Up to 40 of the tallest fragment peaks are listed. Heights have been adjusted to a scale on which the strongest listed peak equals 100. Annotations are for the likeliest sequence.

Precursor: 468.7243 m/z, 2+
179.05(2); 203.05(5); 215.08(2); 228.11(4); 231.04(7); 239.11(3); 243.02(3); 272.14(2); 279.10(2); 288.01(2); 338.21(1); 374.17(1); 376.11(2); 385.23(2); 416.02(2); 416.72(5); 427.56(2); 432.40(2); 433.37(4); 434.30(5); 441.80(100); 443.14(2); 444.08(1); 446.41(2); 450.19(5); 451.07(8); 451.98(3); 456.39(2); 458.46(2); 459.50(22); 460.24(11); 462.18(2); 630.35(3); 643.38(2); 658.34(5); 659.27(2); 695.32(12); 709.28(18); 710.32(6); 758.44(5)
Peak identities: 658.34 -> y6; 279.10 -> b2; 459.50 -> precursor-H2O^2; 659.27 -> y6 isotope
Sequences that fit:
1. YDSGEIPR	90%
PTMs: none | Precursor mass error: -0.9 ppm | Explained intensity: 12% | Observed mass: 935.434 Da | Order not shown by the fragments: Y1-D2, S3-R8

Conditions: The enzyme used for digestion was trypsin. The data were collected using CID fragmentation. Fragments were measured at unit resolution, so match them within 0.5 m/z.